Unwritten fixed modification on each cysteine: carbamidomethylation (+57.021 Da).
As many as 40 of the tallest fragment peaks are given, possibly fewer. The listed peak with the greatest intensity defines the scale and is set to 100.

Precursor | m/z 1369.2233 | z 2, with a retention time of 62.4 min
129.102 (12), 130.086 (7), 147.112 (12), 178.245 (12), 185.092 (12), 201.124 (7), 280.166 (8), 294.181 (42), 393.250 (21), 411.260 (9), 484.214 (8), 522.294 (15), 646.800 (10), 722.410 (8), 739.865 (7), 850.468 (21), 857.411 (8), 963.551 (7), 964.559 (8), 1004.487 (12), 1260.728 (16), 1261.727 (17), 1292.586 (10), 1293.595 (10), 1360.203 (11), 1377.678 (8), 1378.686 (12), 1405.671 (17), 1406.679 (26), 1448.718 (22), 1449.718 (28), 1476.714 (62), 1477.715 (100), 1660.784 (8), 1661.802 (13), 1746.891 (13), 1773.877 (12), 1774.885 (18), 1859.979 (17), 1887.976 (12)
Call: none found

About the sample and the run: The sample was obtained from Prevotella intermedia ATCC 25611 = DSM 20706. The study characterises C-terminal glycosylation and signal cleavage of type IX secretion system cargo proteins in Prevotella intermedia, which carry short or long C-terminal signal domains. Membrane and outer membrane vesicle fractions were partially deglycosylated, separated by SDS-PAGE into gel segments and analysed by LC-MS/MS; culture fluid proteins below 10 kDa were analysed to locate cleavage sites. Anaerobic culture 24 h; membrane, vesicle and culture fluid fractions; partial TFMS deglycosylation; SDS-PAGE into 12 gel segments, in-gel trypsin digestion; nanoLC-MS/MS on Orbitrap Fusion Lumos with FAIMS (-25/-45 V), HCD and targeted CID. Sample conditions: strain: ATCC 25611; medium: brain-heart infusion and tryptic soy broth with hemin, vitamin K and cysteine; time: 24 h growth. Proteolysis was carried out with trypsin. The mass spectrometer was Orbitrap Fusion Lumos.